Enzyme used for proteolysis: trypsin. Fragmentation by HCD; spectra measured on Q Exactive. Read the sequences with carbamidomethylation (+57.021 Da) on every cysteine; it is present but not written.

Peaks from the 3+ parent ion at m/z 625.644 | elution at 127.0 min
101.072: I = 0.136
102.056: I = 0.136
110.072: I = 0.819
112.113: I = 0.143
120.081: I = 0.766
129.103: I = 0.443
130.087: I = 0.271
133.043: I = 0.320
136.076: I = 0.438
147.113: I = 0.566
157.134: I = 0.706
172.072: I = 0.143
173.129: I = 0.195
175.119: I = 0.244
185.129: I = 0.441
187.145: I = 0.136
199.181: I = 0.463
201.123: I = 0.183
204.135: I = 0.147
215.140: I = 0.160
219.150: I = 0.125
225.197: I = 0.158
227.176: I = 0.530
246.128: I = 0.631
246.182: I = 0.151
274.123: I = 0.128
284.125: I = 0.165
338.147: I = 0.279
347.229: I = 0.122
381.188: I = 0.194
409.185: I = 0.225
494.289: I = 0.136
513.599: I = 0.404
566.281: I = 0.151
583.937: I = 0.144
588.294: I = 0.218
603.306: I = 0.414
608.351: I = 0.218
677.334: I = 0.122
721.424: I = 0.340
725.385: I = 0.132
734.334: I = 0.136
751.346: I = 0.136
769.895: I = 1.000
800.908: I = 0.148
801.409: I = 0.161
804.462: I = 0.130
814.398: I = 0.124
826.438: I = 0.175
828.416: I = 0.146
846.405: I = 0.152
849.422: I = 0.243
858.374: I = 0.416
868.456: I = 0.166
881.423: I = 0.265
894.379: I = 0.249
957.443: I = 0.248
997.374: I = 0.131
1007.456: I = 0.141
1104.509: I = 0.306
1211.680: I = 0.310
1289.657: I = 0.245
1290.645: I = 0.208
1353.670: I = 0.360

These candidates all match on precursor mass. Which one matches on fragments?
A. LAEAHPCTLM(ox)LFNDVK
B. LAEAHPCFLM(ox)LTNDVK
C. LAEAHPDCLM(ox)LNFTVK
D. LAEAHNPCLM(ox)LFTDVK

Candidate C. Matching b and y ions: 6 for A, 6 for B, 14 for C and 6 for D.

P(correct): 99%
Fragment annotation: 147.11 is y1, 246.18 is y2, 347.23 is y3, 494.29 is y4, 608.35 is y5, 721.42 is y6, 868.46 is y7, 1353.67 is y11, 677.33 is y11++, 881.42 is y15++, 185.13 is b2, 734.33 is b7, 894.38 is b8, 1007.46 is b9, 129.10 is y1-H2O, 130.09 is y1-NH3, 804.46 is y7-CH4SO, 1289.66 is y11-CH4SO, 849.42 is y15-CH4SO++, 157.13 is a2, 338.15 is internal EAH, 409.19 is internal AEAH, 102.06 is Imm-E, 110.07 is Imm-H, 120.08 is Imm-F, 133.04 is Imm-C(cam)